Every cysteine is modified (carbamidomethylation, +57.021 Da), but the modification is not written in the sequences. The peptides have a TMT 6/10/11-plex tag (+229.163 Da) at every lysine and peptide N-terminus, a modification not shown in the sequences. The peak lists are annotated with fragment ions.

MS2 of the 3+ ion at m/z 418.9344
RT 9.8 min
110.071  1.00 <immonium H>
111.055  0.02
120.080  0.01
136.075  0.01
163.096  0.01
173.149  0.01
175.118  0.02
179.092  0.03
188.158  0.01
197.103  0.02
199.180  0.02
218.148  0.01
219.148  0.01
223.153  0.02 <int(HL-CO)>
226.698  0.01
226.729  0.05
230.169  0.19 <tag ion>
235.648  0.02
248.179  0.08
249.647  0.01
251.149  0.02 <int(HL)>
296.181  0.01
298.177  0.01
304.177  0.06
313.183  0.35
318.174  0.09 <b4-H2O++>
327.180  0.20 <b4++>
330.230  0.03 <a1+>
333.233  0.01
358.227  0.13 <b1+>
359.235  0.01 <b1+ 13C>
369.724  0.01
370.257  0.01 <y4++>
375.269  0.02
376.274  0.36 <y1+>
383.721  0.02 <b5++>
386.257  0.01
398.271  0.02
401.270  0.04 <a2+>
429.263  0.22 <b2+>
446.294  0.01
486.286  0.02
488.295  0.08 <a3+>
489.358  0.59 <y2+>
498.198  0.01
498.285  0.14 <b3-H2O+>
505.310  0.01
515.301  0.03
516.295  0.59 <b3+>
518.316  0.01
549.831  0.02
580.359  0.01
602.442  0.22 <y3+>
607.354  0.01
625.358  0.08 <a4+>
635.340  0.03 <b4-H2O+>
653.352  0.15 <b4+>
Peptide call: QASHLLK
Probability correct: 99%
Elemental formula: C51[13C]8H101N13[15N]2O14 | Calculated monoisotopic mass: 1253.7862 Da | Precursor error: -3.8 ppm | Order taken from the database: none

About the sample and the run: The biological material was derived from Arabidopsis thaliana. Protease for the digest: trypsin. These are HCD spectra acquired on Q Exactive.